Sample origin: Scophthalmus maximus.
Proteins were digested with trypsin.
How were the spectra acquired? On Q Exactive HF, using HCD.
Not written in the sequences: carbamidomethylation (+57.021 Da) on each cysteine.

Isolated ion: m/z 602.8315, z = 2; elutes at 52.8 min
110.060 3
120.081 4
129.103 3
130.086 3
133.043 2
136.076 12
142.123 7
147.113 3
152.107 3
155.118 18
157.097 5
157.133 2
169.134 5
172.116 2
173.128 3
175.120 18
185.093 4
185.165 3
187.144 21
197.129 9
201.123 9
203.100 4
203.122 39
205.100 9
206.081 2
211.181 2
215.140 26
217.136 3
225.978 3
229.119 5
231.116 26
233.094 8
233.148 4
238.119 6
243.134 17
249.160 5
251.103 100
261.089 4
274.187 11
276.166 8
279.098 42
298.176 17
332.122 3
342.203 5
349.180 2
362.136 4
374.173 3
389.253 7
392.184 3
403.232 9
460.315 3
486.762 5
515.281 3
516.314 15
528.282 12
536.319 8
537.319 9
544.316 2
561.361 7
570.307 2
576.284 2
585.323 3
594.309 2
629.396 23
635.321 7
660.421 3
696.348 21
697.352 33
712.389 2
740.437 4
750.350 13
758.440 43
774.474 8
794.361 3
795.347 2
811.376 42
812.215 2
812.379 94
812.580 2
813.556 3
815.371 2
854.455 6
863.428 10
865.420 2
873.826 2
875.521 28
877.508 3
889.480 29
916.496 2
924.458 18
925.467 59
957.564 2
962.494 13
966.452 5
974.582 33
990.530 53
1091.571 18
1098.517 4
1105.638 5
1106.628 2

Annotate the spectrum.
{"175.120": "y1", "274.187": "y2", "403.232": "y3", "516.314": "y4", "629.396": "y5", "758.440": "y6", "889.480": "y7", "990.530": "y8", "1091.571": "y9", "215.140": "b2", "740.437": "y6-18", "486.762": "y8-18(2+)", "197.129": "b2-18", "298.176": "b3-18", "187.144": "a2", "342.203": "int LEV", "362.136": "int TME", "374.173": "int MEL"}

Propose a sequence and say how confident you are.
1. LTTMELLEVR: near certain
Probable second peptide in the scan: DYIDCFLTR [z=2] - y2 276.166, b2 279.098, y3 389.253, b3 392.184, y4 536.319, y5 696.348, y6 811.376, y7 924.458